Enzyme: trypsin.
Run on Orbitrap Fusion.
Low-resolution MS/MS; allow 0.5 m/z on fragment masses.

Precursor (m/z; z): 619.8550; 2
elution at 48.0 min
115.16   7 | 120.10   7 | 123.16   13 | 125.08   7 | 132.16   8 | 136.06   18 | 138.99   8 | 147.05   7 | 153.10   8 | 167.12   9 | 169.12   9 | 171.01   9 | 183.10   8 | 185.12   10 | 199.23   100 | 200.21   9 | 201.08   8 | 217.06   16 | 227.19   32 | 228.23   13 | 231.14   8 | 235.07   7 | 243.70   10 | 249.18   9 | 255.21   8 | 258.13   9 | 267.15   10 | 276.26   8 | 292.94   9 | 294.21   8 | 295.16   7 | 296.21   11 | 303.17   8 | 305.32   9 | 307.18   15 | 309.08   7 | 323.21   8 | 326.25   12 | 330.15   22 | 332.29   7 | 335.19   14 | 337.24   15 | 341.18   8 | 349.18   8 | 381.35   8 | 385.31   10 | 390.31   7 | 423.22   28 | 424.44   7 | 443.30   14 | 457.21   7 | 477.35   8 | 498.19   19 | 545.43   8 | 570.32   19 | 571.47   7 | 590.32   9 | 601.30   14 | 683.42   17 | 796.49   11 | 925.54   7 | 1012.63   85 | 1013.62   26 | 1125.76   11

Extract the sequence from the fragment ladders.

The precursor ion at m/z 619.8550 carries charge 2+, so its neutral mass is 1237.695 Da.

y ladder, starting at 19.018 for water plus a proton, read from the C-terminus:
y1 147.05: +128.03 = K/Q
y2 276.26: +129.21 = E
y3 423.22: +146.96 = F
y4 570.32: +147.10 = F
y5 683.42: +113.10 = L/I
y6 796.49: +113.07 = L/I
y7 925.54: +129.05 = E
y8 1012.63: +87.09 = S
y9 1125.76: +113.13 = L/I
End of the y ladder to MH+: 112.94 = L/I

b ladder as read from the N-terminus, with a proton (1.007) as the base:
b2 227.19: +226.18 = a gap that could be E + P, or L/I + L/I
b4 443.30: +216.11 = a gap that could be D + T, or E + S

Assigned peptide IISELLFFEK, theoretical mass 1237.696 Da. The mass differences alone cannot distinguish L from I or K from Q.

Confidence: 99%
Marked peaks: 199.23 [a2+], 1012.63 [y8+], 227.19 [b2+], 423.22 [y3+], 1013.62 [y8+ iso1], 570.32 [y4+], 683.42 [y5+], 443.30 [b4+], 296.21 [b3-H2O+], 796.49 [y6+], 1125.76 [y9+], 258.13 [y2-H2O+], 276.26 [y2+], 571.47 [y4+ iso1], 925.54 [y7+], 120.10 [imm(F)], 147.05 [y1+]